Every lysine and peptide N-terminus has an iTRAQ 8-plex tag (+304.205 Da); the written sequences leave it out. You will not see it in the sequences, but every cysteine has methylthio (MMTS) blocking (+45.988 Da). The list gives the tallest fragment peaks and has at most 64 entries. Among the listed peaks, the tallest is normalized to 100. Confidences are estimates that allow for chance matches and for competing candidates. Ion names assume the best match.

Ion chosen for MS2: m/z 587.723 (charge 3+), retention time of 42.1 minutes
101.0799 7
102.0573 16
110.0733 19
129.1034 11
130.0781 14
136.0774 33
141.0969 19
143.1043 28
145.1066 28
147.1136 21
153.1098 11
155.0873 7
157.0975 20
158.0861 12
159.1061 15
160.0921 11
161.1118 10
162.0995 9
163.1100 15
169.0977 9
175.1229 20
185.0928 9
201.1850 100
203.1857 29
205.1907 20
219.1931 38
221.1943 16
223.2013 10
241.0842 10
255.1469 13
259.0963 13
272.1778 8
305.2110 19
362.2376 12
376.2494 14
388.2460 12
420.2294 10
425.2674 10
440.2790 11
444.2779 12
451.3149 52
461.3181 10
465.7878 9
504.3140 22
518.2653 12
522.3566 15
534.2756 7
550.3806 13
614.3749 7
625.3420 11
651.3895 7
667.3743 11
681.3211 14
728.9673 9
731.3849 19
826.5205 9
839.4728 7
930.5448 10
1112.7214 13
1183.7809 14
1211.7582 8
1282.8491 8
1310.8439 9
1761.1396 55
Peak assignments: 451.3149: y1, 550.3806: y2, 1211.7582: b5, 1310.8439: b6, 1761.1396: parent, 305.2110: tag ion
Top hit: DKIFVVK
Reliability: 0.50
Could also be: other (prob. 0.50)

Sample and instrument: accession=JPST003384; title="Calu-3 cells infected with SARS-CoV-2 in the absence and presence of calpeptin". Material from Homo sapiens was analysed. The proteins underwent trypsin digestion. Measured on TripleTOF 5600.